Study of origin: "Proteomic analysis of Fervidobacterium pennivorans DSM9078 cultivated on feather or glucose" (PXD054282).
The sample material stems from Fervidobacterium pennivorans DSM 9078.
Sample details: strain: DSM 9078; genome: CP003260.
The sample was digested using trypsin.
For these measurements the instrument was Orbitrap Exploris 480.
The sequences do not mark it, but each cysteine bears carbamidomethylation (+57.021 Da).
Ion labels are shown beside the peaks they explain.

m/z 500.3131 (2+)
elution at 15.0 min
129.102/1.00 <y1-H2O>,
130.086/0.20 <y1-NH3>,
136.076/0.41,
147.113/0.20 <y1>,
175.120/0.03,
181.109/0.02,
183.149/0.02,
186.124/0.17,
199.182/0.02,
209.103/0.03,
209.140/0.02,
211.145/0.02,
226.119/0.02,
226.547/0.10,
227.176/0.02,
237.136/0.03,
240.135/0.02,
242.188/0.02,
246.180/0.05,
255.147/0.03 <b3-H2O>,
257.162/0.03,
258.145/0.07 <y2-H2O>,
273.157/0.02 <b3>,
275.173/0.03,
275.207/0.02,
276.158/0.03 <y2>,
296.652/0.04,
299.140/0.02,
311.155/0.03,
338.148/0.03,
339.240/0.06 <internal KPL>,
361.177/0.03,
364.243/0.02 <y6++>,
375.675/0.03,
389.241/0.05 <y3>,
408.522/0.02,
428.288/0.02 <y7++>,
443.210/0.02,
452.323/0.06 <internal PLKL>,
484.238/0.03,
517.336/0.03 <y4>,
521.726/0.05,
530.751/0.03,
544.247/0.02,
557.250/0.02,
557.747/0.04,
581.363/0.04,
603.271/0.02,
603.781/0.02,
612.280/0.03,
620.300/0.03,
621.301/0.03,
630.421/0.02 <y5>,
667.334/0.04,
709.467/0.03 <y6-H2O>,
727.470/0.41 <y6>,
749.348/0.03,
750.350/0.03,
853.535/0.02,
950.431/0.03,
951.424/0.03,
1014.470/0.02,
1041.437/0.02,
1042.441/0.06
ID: SGKPLKLEK (almost certain)
Molecular formula: C45H82N12O13
Calculated monoisotopic mass: 998.6124 Da
Error: -0.8 ppm
Explained intensity: 54%
Bonds covered: 7 of 8
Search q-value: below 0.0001
Species: Fervidobacterium pennivorans
Precursor neutral mass: 998.612 Da
Cleavage: one end was not made by the enzyme